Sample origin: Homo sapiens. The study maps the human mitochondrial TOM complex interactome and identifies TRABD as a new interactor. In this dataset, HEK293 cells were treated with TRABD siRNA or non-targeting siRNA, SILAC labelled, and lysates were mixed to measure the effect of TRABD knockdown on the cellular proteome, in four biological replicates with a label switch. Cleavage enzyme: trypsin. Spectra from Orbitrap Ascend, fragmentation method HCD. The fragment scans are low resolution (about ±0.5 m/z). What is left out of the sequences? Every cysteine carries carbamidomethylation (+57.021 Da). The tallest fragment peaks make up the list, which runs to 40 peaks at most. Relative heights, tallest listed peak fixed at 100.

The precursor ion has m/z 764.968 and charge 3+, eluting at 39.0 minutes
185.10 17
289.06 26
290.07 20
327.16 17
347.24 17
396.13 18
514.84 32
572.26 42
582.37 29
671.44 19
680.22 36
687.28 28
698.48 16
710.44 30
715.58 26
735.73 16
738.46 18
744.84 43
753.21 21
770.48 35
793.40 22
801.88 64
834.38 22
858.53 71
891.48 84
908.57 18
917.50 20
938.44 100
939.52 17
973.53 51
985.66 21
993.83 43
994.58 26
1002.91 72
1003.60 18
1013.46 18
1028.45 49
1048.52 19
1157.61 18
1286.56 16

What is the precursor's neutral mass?
From (m/z − 1.00728) × 3 we get 2291.882 Da.

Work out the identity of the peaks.
185.10 [y1]; 572.26 [y4]; 687.28 [y5]; 834.38 [y6]; 891.48 [y7]; 1028.45 [y8]; 514.84 [y8²⁺]; 1157.61 [y9]; 680.22 [y11²⁺]; 744.84 [y12²⁺]; 801.88 [y13²⁺]; 858.53 [y14²⁺]; 938.44 [y15²⁺]; 1002.91 [y16²⁺]; 289.06 [b3]; 671.44 [y11-H2O²⁺]

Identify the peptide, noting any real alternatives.
AGCECLNESDEHGFDNCLR(+10.01)
P(correct): 99%

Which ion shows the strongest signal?
The identity of the m/z 938.44 peak is y15²⁺: the last 15 residues (CLNESDEHGFDNCLR), charge 2+.